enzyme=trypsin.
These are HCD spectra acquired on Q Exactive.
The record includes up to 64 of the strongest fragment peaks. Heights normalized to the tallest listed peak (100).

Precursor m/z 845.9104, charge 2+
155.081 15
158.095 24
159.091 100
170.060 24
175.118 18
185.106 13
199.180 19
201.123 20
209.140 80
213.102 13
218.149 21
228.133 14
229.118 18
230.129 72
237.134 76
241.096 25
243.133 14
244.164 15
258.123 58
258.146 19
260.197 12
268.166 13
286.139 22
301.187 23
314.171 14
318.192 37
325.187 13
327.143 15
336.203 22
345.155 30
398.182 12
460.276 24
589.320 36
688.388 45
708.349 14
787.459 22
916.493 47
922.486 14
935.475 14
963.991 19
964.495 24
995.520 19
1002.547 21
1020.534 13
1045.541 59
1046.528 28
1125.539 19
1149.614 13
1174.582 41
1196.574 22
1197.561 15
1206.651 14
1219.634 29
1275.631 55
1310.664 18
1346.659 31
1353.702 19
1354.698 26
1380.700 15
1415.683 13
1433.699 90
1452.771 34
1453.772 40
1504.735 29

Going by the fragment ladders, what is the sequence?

The uncharged mass of the precursor at m/z 845.9104 (2+) is 1689.806 Da.

y ladder as read from the C-terminus, with water plus a proton (19.018) as the base:
y2 218.149: +199.131 = a gap consistent with A + K
y4 460.276: +242.127 = a gap consistent with E + L/I, or K + N
y5 589.320: +129.044 = E
y6 688.388: +99.068 = V
y7 787.459: +99.071 = V
y8 916.493: +129.034 = E
y9 1045.541: +129.048 = E
y10 1174.582: +129.041 = E
y11 1275.631: +101.049 = T
y12 1346.659: +71.028 = A
y13 1433.699: +87.040 = S
y14 1504.735: +71.036 = A
Step from the final y ion to the whole peptide (MH+): 186.08 = W

b ladder (N-terminus first), start = proton (1.007):
b2 258.123: +257.116 = a gap consistent with A + W, or E + Q
b3 345.155: +87.032 = S

Reading, N- to C-terminus: WASATEEEVVE{242.127}{199.131} (unresolved stretches are given as masses).

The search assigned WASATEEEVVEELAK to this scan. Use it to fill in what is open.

242.127 Da is EL, whose residues add up to 242.127.
199.131 Da is AK, whose residues add up to 199.132.
The peptide's calculated mass is 1689.810 Da.

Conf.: 99%
Fragment annotation:
mz,ion
159.09,imm. W
201.12,y2-NH3
218.15,y2
229.12,int. EV
230.13,a2
243.13,int. EL
258.12,b2
314.17,int. ELA
327.14,b3-H2O
345.16,b3
398.18,b4-H2O
460.28,y4
589.32,y5
688.39,y6
708.35,y13-H2O 2+
787.46,y7
916.49,y8
1045.54,y9
1174.58,y10
1275.63,y11
1346.66,y12
1415.68,y13-H2O
1433.70,y13
1504.74,y14